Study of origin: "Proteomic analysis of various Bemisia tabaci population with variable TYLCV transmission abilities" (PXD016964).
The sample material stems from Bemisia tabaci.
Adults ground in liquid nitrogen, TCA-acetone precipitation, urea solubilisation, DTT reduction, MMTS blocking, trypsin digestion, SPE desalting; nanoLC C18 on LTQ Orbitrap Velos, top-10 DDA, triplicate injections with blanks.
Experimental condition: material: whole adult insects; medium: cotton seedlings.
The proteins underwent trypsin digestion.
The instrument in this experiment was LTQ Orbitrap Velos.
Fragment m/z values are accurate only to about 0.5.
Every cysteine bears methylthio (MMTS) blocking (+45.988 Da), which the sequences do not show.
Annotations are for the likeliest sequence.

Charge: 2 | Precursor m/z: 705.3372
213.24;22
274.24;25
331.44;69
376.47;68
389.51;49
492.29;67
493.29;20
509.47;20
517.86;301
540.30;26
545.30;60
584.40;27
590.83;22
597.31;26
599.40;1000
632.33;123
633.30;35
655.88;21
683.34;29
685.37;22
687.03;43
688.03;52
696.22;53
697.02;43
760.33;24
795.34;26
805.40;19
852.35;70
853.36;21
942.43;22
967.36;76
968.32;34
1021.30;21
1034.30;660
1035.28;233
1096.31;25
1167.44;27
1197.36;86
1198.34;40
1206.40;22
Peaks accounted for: 274.24: y2+ +VR; 545.30: y5+ +GVD; 632.33: y6+ +S; 795.34: y7+ +Y; 852.35: y8+ +G; 967.36: y9+ +D; 1096.31: y10+ +E; 1167.44: y11+ +A; 584.40: y11++; 1021.30: b10+; 597.31: b6-H2O+; 760.33: b7-H2O+; 633.30: y6+ iso1; 853.36: y8+ iso1; 968.32: y9+ iso1
Candidates: {"ELAEDGYSGVDVR": 0.90}
Chemical formula: C59H92N16O24 | Monoisotopic mass: 1408.6470 Da | Error: +9.1 ppm | Cleavages seen: 9 of 12 | Source protein: 40S ribosomal protein S3 (BEMITA_LOCUS6659, A0A7S5HGN4) | Observed mass: 1408.660 Da | Order taken from the database: E1-L2, G9-V10, V12-R13